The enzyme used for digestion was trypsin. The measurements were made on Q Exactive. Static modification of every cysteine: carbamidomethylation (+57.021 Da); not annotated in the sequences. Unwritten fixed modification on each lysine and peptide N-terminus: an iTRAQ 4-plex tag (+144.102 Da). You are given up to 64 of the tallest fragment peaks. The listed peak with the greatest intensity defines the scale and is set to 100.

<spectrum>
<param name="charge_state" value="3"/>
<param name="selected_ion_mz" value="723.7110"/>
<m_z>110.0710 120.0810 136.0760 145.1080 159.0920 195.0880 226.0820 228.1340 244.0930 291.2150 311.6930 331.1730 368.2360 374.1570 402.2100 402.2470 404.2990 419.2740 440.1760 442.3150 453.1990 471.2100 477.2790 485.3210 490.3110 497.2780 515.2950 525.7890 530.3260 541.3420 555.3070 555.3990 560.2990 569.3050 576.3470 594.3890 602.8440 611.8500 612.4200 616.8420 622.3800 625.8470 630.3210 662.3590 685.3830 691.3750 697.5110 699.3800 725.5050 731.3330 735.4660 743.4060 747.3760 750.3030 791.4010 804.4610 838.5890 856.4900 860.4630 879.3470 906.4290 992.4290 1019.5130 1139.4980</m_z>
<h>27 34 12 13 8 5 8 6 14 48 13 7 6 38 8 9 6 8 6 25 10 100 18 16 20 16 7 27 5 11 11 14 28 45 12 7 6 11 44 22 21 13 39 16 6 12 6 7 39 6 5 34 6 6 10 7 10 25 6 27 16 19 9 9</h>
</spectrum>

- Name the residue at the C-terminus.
  K, lysine.

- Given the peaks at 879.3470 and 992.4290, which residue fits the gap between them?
  Gap 113.0820: leucine or isoleucine (L/I), residue mass 113.0841.

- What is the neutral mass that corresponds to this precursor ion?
  It is 2168.111 Da, since (m/z − 1.00728) × 3 gives that value.

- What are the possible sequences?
  GEMCQEIFLLIDVGEK (confidence 0.99)

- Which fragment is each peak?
  Imm-F = 120.08; tag ion = 145.11; y1 = 291.22; b2 = 331.17; y2-H2O = 402.25; y3 = 477.28; y4 = 576.35; y5 = 691.38; b5 = 750.30; y6 = 804.46; b6 = 879.35; b7 = 992.43; b8 = 1139.50